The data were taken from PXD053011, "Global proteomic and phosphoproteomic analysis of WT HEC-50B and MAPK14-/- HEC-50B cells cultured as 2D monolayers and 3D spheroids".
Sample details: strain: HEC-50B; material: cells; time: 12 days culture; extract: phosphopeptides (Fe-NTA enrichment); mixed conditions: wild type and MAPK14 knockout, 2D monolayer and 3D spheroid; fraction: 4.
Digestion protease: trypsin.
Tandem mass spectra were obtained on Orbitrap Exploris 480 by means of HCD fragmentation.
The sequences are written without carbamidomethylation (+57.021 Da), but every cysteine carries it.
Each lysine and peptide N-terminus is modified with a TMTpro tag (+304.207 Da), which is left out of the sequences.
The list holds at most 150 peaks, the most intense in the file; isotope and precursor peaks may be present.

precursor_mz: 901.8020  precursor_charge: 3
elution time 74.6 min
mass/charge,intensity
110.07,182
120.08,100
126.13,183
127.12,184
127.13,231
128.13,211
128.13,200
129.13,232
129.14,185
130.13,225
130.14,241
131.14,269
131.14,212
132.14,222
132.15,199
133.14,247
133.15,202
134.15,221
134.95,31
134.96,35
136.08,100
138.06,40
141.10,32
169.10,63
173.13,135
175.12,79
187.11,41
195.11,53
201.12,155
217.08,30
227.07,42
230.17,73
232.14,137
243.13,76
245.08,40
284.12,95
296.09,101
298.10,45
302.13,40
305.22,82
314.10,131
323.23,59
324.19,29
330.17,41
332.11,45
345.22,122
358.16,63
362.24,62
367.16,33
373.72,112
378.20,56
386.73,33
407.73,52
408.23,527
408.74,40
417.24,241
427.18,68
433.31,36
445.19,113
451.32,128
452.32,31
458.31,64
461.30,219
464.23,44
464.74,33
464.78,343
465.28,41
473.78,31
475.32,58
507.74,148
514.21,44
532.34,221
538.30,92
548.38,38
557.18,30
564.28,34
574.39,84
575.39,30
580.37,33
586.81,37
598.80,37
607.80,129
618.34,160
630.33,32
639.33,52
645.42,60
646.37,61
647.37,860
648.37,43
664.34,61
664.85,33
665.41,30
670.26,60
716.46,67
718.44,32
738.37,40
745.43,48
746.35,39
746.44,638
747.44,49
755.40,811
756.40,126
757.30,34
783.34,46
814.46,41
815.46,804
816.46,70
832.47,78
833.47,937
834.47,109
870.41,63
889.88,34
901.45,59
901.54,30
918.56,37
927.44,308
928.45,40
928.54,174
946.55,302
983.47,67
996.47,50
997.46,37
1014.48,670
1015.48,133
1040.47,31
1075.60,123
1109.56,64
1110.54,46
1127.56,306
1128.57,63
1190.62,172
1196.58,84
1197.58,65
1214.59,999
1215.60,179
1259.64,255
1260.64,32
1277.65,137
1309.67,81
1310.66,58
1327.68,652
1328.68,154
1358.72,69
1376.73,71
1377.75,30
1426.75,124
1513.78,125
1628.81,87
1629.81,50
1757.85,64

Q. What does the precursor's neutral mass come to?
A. M = (m/z − 1.00728) × 3 = 2702.384 Da.

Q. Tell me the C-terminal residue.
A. R = arginine.

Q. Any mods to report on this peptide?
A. None to report.

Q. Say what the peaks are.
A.
y1+: 175.12
y2+: 232.14
y3+: 345.22
y4+: 458.31
y5+: 618.34
y6+: 755.40
y6++: 378.20
y8+: 927.44
y8++: 464.23
y9+: 1014.48
y9++: 507.74
y10+: 1127.56
y10++: 564.28
y11+: 1214.59
y11++: 607.80
y12+: 1327.68
y12++: 664.34
y13+: 1426.75
y14+: 1513.78
y15+: 1628.81
y16+: 1757.85
b1+: 362.24
b2+: 461.30
b3+: 532.34
b4+: 647.37
b5+: 746.44
b6+: 833.47
b7+: 946.55
b8+: 1075.60
b9+: 1190.62
b10+: 1277.65
b11+: 1376.73
y6-NH3+: 738.37
y9-H2O+: 996.47
y9-NH3+: 997.46
y10-H2O+: 1109.56
y10-NH3+: 1110.54
y11-H2O+: 1196.58
y11-H2O++: 598.80
y12-H2O+: 1309.67
b6-H2O+: 815.46
b7-H2O+: 928.54
b10-H2O+: 1259.64
b11-H2O+: 1358.72
a2+: 433.31
a5+: 718.44
a7+: 918.56
internal VS-H2O: 169.10
internal SI-CO: 173.13
internal VS: 187.11
internal SI: 201.12
internal ED-CO: 217.08
internal ED-H2O: 227.07
internal IE: 243.13
internal ED: 245.08
internal DVS-H2O: 284.12
internal HC: 298.10
internal DVS: 302.13
internal EDS-H2O: 314.10
internal SIE: 330.17
internal EDS: 332.11
internal IED: 358.16
internal SIED: 445.19
imm H: 110.07
intact tag: 305.22
reporter: 126.13
reporter: 127.12
reporter: 127.13
reporter: 128.13
reporter: 128.13
reporter: 129.13
reporter: 129.14
reporter: 130.13
reporter: 130.14
reporter: 131.14
reporter: 131.14
reporter: 132.14
reporter: 132.15
reporter: 133.14
reporter: 133.15
reporter: 134.15
b4+ iso1: 648.37
y12++ iso1: 664.85
b5+ iso1: 747.44
y6+ iso1: 756.40
b6-H2O+ iso1: 816.46
b6+ iso1: 834.47
y8+ iso1: 928.45
y9+ iso1: 1015.48
y10+ iso1: 1128.57
y11-H2O+ iso1: 1197.58
y11+ iso1: 1215.60
b10-H2O+ iso1: 1260.64
y12+ iso1: 1328.68
y15+ iso1: 1629.81

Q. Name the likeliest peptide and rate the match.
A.
1. GVADVSIEDSVISLSGDHCIIGR (almost certain, 99%)

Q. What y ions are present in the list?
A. y1, y2, y3, y4, y5, y6, y8, y9, y10, y11, y12, y13, y14, y15 and y16.

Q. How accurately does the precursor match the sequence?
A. Expected m/z 901.8029; deviation -1.0 ppm.

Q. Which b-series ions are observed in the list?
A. b1, b2, b3, b4, b5, b6, b7, b8, b9, b10 and b11.